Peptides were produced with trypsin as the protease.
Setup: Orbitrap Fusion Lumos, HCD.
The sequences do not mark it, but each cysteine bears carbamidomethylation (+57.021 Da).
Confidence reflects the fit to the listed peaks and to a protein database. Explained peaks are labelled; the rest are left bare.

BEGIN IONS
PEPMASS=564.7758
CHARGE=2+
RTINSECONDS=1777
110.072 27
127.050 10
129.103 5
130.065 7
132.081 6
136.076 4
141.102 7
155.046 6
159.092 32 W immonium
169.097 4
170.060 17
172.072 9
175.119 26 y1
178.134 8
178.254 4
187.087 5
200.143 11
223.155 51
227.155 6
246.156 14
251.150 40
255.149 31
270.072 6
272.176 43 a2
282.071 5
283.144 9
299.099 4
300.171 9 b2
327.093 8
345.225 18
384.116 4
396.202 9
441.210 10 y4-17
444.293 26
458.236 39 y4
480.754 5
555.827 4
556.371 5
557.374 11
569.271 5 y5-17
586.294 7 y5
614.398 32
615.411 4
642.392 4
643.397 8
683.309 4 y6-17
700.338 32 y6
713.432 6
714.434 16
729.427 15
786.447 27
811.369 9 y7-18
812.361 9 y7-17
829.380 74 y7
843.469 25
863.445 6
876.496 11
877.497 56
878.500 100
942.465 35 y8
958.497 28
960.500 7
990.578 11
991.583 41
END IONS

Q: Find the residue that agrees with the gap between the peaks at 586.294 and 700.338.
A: Measured gap 114.044 versus residue mass 114.043: a match to asparagine (N).

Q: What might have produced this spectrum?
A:
1) WLENQPGER	0.99

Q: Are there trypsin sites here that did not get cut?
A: None were missed.

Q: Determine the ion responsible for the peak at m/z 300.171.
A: The peak at m/z 300.171 belongs to b2, i.e. the first 2 residues (WL), charge 1+.

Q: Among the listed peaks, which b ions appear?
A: b2.

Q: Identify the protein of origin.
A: Peptide deformylase (def, Q2RK25), residues 147 to 155 (not unique: other genes encoding it, 1).